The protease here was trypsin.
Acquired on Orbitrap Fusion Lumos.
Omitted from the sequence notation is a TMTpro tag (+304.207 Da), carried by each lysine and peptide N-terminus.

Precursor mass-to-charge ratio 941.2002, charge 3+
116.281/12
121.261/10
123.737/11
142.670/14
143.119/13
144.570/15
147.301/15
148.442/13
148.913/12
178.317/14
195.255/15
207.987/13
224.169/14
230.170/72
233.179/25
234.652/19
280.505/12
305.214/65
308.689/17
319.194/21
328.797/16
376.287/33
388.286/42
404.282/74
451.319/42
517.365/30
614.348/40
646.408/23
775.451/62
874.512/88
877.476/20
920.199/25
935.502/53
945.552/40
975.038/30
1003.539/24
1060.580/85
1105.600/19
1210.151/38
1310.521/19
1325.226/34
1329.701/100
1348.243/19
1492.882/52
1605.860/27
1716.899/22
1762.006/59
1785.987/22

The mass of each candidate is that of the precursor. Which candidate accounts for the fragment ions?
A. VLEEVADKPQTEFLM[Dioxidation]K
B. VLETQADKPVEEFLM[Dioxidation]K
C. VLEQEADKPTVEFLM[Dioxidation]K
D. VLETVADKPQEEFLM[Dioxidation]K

Candidate A: VLEEVADKPQTEFLM[Dioxidation]K.

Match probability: 0.90
Annotated peaks: 451.32 [y1], 614.35 [y2], 1003.54 [y5], 1329.70 [y8], 1762.01 [y9], 404.28 [b1], 517.37 [b2], 646.41 [b3], 775.45 [b4], 874.51 [b5], 945.55 [b6], 1060.58 [b7], 1492.88 [b8], 376.29 [a1], 305.21 [tag ion]